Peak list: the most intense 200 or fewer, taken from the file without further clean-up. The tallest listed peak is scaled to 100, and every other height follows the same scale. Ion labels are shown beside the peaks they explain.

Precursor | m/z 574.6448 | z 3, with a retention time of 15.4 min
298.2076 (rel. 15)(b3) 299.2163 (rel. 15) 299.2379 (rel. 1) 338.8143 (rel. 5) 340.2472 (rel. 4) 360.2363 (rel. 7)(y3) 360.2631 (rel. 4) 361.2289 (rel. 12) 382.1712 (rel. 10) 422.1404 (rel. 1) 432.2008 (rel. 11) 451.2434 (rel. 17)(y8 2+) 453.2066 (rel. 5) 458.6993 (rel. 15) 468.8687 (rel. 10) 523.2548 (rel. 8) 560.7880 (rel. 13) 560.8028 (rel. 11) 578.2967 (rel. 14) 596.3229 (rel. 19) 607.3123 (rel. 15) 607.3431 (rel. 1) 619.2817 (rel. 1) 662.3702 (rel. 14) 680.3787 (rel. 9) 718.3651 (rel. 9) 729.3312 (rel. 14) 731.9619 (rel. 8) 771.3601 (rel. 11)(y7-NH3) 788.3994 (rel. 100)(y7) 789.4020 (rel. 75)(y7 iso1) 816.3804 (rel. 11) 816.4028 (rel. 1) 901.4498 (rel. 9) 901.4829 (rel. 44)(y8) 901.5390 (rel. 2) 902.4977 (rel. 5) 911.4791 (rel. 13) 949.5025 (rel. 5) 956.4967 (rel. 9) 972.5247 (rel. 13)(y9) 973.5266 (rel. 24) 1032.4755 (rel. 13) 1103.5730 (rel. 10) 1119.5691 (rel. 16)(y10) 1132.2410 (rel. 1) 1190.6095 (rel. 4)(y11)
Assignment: ALLAYAFALADNQGKR - 0.90
Molecular formula: C78H124N22O22
Explained intensity: 48%
Backbone bonds with an ion: 7 of 15
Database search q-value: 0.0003
Stretches of unproven order: A1-L3, A4-Y5, A10-Q13, G14-R16

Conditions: Proteins were digested with trypsin.